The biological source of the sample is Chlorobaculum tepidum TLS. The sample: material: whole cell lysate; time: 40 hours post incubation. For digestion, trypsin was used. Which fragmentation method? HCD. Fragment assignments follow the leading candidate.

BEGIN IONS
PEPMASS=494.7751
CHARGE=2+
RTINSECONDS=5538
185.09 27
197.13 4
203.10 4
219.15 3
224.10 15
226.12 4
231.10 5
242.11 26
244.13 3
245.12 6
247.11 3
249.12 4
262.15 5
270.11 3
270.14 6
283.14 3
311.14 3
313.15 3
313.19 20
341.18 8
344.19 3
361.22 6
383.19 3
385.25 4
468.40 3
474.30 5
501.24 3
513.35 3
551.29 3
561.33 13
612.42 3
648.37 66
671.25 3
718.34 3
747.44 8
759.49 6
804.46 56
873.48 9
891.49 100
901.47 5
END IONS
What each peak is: 185.09 is b2, 224.10 is b3-H2O, 226.12 is int SGV-H2O, 242.11 is b3, 244.13 is int SGV, 245.12 is y2-NH3, 262.15 is y2, 313.19 is a4, 341.18 is b4, 344.19 is y3-NH3, 361.22 is y3, 474.30 is y4, 561.33 is y5, 648.37 is y6, 747.44 is y7, 804.46 is y8, 873.48 is y9-H2O, 891.49 is y9
First choice: PSGVSSIVSR
Match probability: 99%
Formula: C41H73N13O15; Monoisotopic mass: 987.5349 Da; Share of listed intensity explained: 83%; Protein: Chlorosome protein J (csmJ, O68983); Residues: 124-133; Neutral mass: 987.536 Da; Order taken from the database: S9-R10